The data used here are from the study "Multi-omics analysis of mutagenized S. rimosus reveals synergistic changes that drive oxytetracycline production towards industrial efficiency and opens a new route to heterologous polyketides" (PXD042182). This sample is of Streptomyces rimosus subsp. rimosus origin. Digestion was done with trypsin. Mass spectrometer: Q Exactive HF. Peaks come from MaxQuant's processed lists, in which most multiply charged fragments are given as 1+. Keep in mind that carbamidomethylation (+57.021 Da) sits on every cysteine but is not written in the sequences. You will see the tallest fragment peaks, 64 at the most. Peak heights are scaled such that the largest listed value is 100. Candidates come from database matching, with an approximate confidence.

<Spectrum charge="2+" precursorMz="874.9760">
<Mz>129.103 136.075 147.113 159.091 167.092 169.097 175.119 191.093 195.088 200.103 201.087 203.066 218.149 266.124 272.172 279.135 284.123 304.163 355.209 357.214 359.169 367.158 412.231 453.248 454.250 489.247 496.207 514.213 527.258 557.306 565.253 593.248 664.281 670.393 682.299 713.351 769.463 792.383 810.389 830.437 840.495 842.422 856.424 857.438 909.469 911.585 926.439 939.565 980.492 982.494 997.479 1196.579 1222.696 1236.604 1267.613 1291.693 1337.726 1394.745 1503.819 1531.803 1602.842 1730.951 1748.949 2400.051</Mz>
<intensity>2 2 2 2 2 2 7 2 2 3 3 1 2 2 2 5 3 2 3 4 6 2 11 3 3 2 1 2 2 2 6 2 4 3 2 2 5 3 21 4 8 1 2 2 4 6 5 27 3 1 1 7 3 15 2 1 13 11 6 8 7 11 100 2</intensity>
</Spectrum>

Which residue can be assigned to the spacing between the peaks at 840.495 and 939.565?
With a residue mass of 99.068, valine (V) matches the gap of 99.070.

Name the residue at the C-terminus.
K, lysine.

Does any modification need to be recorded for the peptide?
Nope.

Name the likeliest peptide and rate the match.
RSDVVIVAVPWDGHAK
Probability correct: 99%

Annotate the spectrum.
y1 (147.113), y2 (218.149), y3 (355.209), y4 (412.231), y5 (527.258), y7 (810.389), y9 (980.492), b3 (359.169), b5 (557.306), b6 (670.393), b7 (769.463), b8 (840.495), b9 (939.565), b11 (1222.696), b12 (1337.726), b13 (1394.745), b14 (1531.803), b15 (1602.842), y1-H2O (129.103), y7-H2O (792.383), a14 (1503.819), parent (1748.949), int. GHA (266.124), int. PWDGH (593.248), int. PWDGHA (664.281), immonium W (159.091)